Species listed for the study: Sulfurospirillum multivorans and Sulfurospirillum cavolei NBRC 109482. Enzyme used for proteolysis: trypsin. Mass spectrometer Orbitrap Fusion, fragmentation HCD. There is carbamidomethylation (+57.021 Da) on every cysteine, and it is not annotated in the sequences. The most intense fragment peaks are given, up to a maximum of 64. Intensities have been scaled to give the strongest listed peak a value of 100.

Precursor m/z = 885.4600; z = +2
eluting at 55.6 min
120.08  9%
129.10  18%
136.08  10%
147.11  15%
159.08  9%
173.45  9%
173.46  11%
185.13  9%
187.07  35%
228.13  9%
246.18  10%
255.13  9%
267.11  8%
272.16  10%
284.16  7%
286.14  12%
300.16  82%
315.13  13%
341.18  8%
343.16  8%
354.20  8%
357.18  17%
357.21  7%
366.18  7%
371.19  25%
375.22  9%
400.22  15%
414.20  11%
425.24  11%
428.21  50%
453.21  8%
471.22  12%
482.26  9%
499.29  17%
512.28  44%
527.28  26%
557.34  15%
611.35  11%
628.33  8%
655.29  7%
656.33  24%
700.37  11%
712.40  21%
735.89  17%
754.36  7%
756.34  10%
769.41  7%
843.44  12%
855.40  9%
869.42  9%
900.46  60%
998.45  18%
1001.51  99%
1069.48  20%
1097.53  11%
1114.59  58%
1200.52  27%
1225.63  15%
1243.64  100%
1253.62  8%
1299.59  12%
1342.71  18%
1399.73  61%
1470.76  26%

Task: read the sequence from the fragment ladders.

The 2+ precursor ion, m/z 885.4600, has neutral mass 1768.905 Da.

Starting from water plus a proton (19.018), the y series reads from the C-terminus:
y1 147.11: +128.09 = K
y2 246.18: +99.07 = V
y3 375.22: +129.04 = E
y4 512.28: +137.06 = H
y5 611.35: +99.07 = V
y6 712.40: +101.05 = T
y7 843.44: +131.04 = M
y8 900.46: +57.02 = G
y9 1001.51: +101.05 = T
y10 1114.59: +113.08 = L/I
y11 1243.64: +129.05 = E
y12 1342.71: +99.07 = V
y13 1399.73: +57.02 = G
y14 1470.76: +71.03 = A
From the last y ion to the whole peptide (MH+): 299.15 = possibly L/I + W (order not shown)

Start at 1.007 (a proton) and follow the b series from the N-terminus:
b ion 187.07: +186.06 = possibly W, or A + D, or E + G (order not shown)
b ion 300.16: +113.09 = L/I
b ion 371.19: +71.03 = A
b ion 428.21: +57.02 = G
b ion 527.28: +99.07 = V
b ion 656.33: +129.05 = E
b ion 769.41: +113.08 = L/I

The steps fix [186.06]LAGVELTGMTVHEVK, where a mass stands for residues that they leave open. Read L as L or I.

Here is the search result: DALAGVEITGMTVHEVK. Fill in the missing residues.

- DA: calculated 186.064, observed 186.06
The whole peptide comes to 1768.903 Da, against 1768.905 measured.

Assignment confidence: 99%
Explained peaks:
| m/z | ion |
|---|---|
| 147.11 | y1 |
| 246.18 | y2 |
| 375.22 | y3 |
| 512.28 | y4 |
| 611.35 | y5 |
| 712.40 | y6 |
| 843.44 | y7 |
| 900.46 | y8 |
| 1001.51 | y9 |
| 1114.59 | y10 |
| 1243.64 | y11 |
| 1342.71 | y12 |
| 1399.73 | y13 |
| 700.37 | y13++ |
| 1470.76 | y14 |
| 735.89 | y14++ |
| 187.07 | b2 |
| 300.16 | b3 |
| 371.19 | b4 |
| 428.21 | b5 |
| 527.28 | b6 |
| 656.33 | b7 |
| 769.41 | b8 |
| 129.10 | y1-H2O |
| 357.21 | y3-H2O |
| 1225.63 | y11-H2O |
| 159.08 | a2 |
| 272.16 | a3 |
| 400.22 | a5 |
| 499.29 | a6 |
| 628.33 | a7 |
| 185.13 | int. AL |
| 228.13 | int. AGV |
| 267.11 | int. HE |
| 357.18 | int. AGVE |
| 366.18 | int. VHE |
Likely also present: DGLGGAVMASDSFTEANK, charge 2, m/z 885.40; its peaks: b3 286.14, b4 343.16, b6 471.22, y9 998.45, y10 1069.48, y11 1200.52, y12 1299.59